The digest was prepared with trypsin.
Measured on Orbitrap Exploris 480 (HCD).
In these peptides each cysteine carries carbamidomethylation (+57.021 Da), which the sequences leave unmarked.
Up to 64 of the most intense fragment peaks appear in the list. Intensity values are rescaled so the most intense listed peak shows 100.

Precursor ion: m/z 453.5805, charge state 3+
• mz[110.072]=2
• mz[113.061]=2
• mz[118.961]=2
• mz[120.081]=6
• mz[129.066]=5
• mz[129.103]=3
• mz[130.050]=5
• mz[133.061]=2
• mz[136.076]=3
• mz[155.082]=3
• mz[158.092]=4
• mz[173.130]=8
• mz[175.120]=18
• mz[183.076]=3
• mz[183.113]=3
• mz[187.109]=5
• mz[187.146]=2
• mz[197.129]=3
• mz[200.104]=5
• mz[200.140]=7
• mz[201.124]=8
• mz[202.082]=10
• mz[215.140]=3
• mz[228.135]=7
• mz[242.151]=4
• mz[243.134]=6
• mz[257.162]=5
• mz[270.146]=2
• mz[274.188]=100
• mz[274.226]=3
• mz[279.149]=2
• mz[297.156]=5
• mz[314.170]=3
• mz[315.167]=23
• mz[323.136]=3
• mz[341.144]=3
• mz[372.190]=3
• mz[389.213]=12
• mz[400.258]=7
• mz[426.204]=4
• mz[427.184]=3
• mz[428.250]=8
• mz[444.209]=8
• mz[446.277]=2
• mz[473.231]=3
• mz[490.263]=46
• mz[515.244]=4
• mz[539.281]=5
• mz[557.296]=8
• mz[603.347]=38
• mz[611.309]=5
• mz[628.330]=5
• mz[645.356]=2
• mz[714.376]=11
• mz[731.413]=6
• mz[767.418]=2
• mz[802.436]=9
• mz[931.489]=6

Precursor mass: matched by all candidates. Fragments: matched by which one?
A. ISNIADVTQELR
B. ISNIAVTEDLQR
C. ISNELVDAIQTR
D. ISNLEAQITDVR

ISNLEAQITDVR, candidate D.

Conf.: almost certain, 99%
Assignments: y1-NH3 = 158.092 | a2 = 173.130 | y1 = 175.120 | b2-H2O = 183.113 | internal-IT-CO = 187.146 | internal-IT-H2O = 197.129 | internal-AQ = 200.104 | internal-NL-CO = 200.140 | b2 = 201.124 | internal-SN = 202.082 | internal-IT = 215.140 | internal-NL = 228.135 | internal-QI = 242.151 | internal-LE = 243.134 | y2-NH3 = 257.162 | y2 = 274.188 | b3-H2O = 297.156 | internal-LEA = 314.170 | b3 = 315.167 | y3-NH3 = 372.190 | y3 = 389.213 | a4 = 400.258 | b4 = 428.250 | internal-SNLE = 444.209 | y4-NH3 = 473.231 | y4 = 490.263 | b5-H2O = 539.281 | b5 = 557.296 | y5 = 603.347 | b6-NH3 = 611.309 | b6 = 628.330 | y6-NH3 = 714.376 | y6 = 731.413 | y7 = 802.436 | y8 = 931.489